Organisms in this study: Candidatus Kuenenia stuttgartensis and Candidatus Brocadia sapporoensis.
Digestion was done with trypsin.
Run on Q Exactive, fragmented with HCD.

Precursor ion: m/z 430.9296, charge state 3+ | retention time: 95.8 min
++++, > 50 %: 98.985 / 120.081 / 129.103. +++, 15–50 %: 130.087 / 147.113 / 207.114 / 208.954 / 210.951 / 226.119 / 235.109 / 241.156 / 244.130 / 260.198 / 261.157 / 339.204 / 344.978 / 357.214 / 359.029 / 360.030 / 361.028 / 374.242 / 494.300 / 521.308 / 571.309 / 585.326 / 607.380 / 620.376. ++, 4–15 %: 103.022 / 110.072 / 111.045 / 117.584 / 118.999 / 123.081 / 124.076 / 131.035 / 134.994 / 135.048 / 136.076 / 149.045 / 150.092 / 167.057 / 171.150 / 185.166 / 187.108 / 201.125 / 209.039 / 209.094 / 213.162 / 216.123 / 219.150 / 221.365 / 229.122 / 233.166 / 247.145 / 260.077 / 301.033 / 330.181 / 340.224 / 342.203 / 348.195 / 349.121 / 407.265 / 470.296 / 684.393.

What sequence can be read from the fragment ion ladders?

Converting the precursor at m/z 430.9296 (3+) to neutral mass gives 1289.767 Da.

The y ladder begins at 19.018 (water plus a proton) and is read from the C-terminus:
y1 147.113: +128.095 = K
y2 260.198: +113.085 = L/I
y3 407.265: +147.067 = F
y4 494.300: +87.035 = S
y5 607.380: +113.080 = L/I
Gap between the last y ion and the whole peptide (MH+): 683.39 = unidentified residues

The b series is read from the N-terminus and starts from a proton (1.007):
b2 244.130: +243.123 = a gap that could be D + K, or R + S
b3 357.214: +113.084 = L/I
b4 470.296: +113.082 = L/I
b5 585.326: +115.030 = D
b6 684.393: +99.067 = V

That gives [243.123]LLDVLSFLK; these steps do not settle the rest. L = Leu or Ile.

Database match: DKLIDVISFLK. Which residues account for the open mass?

Gap 243.123 -> DK (243.122)
The whole peptide comes to 1289.759 Da, against 1289.767 measured.

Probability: 99%
Interpreted peaks: 120.081 -> F immonium; 129.103 -> y1-H2O; 130.087 -> y1-NH3; 147.113 -> y1; 226.119 -> b2-H2O; 244.130 -> b2; 260.198 -> y2; 330.181 -> int ISF-H2O; 339.204 -> b3-H2O; 342.203 -> int LID; 348.195 -> int ISF; 357.214 -> b3; 407.265 -> y3; 470.296 -> b4; 494.300 -> y4; 585.326 -> b5; 607.380 -> y5; 684.393 -> b6